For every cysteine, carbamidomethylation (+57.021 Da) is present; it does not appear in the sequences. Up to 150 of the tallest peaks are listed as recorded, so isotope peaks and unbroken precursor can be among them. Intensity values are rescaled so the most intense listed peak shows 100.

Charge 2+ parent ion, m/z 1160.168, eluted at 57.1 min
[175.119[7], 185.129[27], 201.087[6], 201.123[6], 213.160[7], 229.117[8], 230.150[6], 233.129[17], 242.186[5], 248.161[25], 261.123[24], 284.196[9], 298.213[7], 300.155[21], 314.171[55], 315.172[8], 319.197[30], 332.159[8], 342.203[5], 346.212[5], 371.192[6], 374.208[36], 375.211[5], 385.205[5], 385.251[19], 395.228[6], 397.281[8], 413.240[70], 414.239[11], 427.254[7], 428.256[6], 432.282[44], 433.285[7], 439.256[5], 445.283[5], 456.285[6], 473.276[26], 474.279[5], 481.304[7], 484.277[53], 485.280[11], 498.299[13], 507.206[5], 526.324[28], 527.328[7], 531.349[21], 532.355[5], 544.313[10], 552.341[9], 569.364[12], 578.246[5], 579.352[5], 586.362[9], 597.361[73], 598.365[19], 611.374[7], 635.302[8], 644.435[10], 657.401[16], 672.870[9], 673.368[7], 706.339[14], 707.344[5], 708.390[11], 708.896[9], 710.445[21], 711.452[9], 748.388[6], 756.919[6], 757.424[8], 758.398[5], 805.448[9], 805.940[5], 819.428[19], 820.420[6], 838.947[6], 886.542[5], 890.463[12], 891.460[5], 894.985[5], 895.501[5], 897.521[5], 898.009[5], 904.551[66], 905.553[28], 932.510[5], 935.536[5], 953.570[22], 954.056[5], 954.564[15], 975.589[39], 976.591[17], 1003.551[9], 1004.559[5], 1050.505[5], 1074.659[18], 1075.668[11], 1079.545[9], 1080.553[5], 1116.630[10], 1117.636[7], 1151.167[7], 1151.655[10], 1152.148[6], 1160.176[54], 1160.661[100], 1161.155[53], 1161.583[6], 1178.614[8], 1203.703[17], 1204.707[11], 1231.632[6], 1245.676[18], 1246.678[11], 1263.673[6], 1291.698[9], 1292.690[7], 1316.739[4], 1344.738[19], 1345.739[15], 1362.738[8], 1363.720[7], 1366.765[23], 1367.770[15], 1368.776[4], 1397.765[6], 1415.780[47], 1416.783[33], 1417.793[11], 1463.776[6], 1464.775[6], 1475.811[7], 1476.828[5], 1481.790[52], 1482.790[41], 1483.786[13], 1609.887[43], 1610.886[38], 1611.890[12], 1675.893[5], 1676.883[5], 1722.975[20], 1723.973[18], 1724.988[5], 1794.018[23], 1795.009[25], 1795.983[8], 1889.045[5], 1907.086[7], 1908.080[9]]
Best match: IAEVIALKDYEVAPYLVLATK
Assignment confidence: firm
Elemental formula: C110H179N23O31; Share of listed intensity explained: 70%; Bond coverage: 18 of 20; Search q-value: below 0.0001; Source protein: DNA gyrase subunit A (gyrA, Q0RUP1); Protein's organism: Frankia alni; Precursor neutral mass: 2318.321 Da; Order taken from the database: I1-A2, T20-K21
Assignments: 248.161 y2 +TK, 319.197 y3 +A, 432.282 y4 +L, 531.349 y5 +V, 644.435 y6 +L, 904.551 y8 +PY, 975.589 y9 +A, 1074.659 y10 +V, 1203.703 y11 +E, 1366.765 y12 +Y, 1481.790 y13 +D, 1609.887 y14 +K, 805.448 y14^2, 1722.975 y15 +L, 1794.018 y16 +A, 1907.086 y17 +I, 954.056 y17^2, 185.129 b2 +IA, 314.171 b3 +E, 413.240 b4 +V, 526.324 b5 +I, 597.361 b6 +A, 710.445 b7 +L, 953.570 b9 +KD, 1116.630 b10 +Y, 1245.676 b11 +E, 1344.738 b12 +V, 672.870 b12^2, 1415.780 b13 +A, 708.390 b13^2, 756.919 b14^2 +P, 1675.893 b15 +Y, 894.985 b16^2 +L, 230.150 y2-H2O, 886.542 y8-H2O, 1463.776 y13-H2O, 395.228 b4-H2O, 579.352 b6-H2O, 1397.765 b13-H2O, 569.364 a6, 1316.739 a12, 1151.167 precursor-H2O^2, 201.087 int(AE), 201.123 int(EV-CO), 213.160 int(VI), 229.117 int(EV), 233.129 int(PY-CO), 242.186 int(LK), 261.123 int(PY), 284.196 int(VIA), 298.213 int(IAL), 300.155 int(AEV), 332.159 int(APY), 342.203 int(EVI), 374.208 int(PYL), 397.281 int(VIAL), 473.276 int(PYLV), 507.206 int(DYEV), 586.362 int(PYLVL), 657.401 int(PYLVLA), 315.172 b3 isotope, 375.211 int(PYL) isotope, 433.285 y4 isotope, 474.279 int(PYLV) isotope, 527.328 b5 isotope, 532.355 y5 isotope, 598.365 b6 isotope, 673.368 b12^2 isotope, 708.896 b13^2 isotope, 711.452 b7 isotope, 757.424 b14^2 isotope, 905.553 y8 isotope, 976.591 y9 isotope, 1075.668 y10 isotope, 1117.636 b10 isotope, 1204.707 y11 isotope, 1246.678 b11 isotope, 1345.739 b12 isotope, 1367.770 y12 isotope, 1368.776 y12 2nd isotope, 1416.783 b13 isotope, 1417.793 b13 2nd isotope, 1464.775 y13-H2O isotope, 1482.790 y13 isotope, 1483.786 y13 2nd isotope, 1610.886 y14 isotope, 1611.890 y14 2nd isotope, 1676.883 b15 isotope, 1723.973 y15 isotope, 1724.988 y15 2nd isotope, 1795.009 y16 isotope, 1908.080 y17 isotope

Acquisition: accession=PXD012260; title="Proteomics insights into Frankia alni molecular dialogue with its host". Sampled organism(s): Frankia alni ACN14a. Recorded for this sample: strain: ACN14a. Peptides were generated by digestion with trypsin. The mass spectrometer was Q Exactive.